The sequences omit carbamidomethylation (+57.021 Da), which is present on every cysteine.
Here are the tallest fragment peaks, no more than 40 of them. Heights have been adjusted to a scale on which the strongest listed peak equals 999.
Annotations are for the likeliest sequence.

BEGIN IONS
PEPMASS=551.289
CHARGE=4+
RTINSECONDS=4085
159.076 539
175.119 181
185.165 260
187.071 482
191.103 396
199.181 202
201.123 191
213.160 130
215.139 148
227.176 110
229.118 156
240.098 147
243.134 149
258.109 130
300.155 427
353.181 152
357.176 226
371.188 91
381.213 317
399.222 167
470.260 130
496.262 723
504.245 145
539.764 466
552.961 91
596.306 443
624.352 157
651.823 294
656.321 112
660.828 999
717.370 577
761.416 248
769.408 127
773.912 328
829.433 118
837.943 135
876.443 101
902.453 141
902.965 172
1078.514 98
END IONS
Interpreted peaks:
m/z 175.119: y1
m/z 496.262: y4
m/z 624.352: y5
m/z 761.416: y6
m/z 381.213: y6++
m/z 876.443: y7
m/z 504.245: y8++
m/z 1078.514: y9
m/z 539.764: y9++
m/z 596.306: y10++
m/z 660.828: y11++
m/z 717.370: y12++
m/z 773.912: y13++
m/z 837.943: y14++
m/z 187.071: b2
m/z 300.155: b3
m/z 399.222: b4
m/z 656.321: b6
m/z 769.408: b7
m/z 191.103: y3-H2O++
m/z 651.823: y11-H2O++
m/z 829.433: y14-NH3++
m/z 159.076: a2
m/z 185.165: internal LV-CO
m/z 199.181: internal LI-CO
m/z 201.123: internal VE-CO
m/z 213.160: internal LV
m/z 215.139: internal IE-CO
m/z 227.176: internal LI
m/z 229.118: internal VE
m/z 240.098: internal EQ-H2O
m/z 243.134: internal IE
m/z 258.109: internal EQ
m/z 357.176: internal VEQ
m/z 470.260: internal LVEQ
Hits:
1. DALVEQLIEIAMDHKPSHR (0.99)
Modified residues: none
Elemental formula: C95H156N28O30S
Calculated monoisotopic mass: 2201.1263 Da
Backbone bonds with an ion: 15 of 18
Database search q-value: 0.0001
From protein: Programmed cell death protein 4 (PSYICH_LOCUS12890, A0A9P0D8A5)
Protein's organism: Psylliodes chrysocephalus

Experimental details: Organism: Psylliodes chrysocephalus. Proteolysis was carried out with trypsin. MS instrument: Q Exactive | fragmentation: HCD.